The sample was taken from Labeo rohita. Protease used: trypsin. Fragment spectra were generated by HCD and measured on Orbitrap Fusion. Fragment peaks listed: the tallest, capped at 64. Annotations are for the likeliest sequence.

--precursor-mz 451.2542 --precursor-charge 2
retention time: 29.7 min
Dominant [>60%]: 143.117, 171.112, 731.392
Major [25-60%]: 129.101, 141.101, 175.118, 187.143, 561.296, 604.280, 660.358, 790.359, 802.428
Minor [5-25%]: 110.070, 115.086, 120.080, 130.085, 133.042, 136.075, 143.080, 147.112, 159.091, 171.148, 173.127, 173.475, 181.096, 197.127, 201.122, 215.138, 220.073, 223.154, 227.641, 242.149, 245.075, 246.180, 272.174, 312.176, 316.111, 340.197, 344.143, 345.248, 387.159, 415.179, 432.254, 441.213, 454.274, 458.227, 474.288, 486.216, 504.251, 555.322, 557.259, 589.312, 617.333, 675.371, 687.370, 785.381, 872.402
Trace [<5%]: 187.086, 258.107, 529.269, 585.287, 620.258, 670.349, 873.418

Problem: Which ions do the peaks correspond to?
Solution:
m/z 147.112: y1 +K
m/z 246.180: y2 +V
m/z 345.248: y3 +V
m/z 474.288: y4 +E
m/z 589.312: y5 +D
m/z 660.358: y6 +A
m/z 731.392: y7 +A
m/z 802.428: y8 +A
m/z 171.112: b2 +VA
m/z 242.149: b3 +A
m/z 557.259: b6 +ADE
m/z 129.101: y1-18
m/z 130.085: y1-17
m/z 143.117: a2
m/z 115.086: int(AA-28)
m/z 143.080: int(AA)
m/z 245.075: int(DE)
m/z 258.107: int(AAD)
m/z 316.111: int(ADE)
m/z 344.143: int(DEV)
m/z 415.179: int(ADEV)

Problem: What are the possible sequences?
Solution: VAAADEVVK
Reliability: confident

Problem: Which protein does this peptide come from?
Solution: Triokinase/FMN cyclase (H4Q32_001823, A0ABQ8MJC7), residues 259 to 267; number of other genes with the same peptide: 1.

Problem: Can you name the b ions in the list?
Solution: b2, b3 and b6.

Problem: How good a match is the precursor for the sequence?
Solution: Theoretical m/z = 451.2531, thus error = +2.4 ppm.

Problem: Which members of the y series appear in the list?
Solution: y1, y2, y3, y4, y5, y6, y7 and y8.